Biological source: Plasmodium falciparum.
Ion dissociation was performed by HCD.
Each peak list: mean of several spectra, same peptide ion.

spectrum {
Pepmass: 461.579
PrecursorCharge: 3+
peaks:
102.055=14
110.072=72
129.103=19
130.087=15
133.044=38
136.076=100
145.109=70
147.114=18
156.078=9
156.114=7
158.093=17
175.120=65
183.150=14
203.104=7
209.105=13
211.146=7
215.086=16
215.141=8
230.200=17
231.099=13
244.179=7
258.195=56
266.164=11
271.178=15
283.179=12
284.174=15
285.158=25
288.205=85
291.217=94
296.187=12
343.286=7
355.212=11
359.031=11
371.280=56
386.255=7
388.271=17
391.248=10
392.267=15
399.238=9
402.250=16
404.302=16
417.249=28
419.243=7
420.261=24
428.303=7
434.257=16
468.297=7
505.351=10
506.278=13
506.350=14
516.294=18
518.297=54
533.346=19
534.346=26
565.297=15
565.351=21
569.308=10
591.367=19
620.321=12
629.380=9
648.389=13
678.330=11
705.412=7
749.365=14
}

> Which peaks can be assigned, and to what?
175.120 is y1, 288.205 is y2, 417.249 is y3, 518.297 is y4, 678.330 is y5, 258.195 is b1, 371.280 is b2, 534.346 is b3, 591.367 is b4, 648.389 is b5, 705.412 is b6, 158.093 is y1-NH3, 271.178 is y2-NH3, 399.238 is y3-H2O, 230.200 is a1, 343.286 is a2, 506.350 is a3, 203.104 is internal TE-CO, 231.099 is internal TE, 102.055 is imm E, 133.044 is imm C(cam), 136.076 is imm Y, 145.109 is tag ion

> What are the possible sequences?
[iTRAQ4plex]-LLYGGGC[Carbamidomethyl]TEIR
Chance of being right: 99%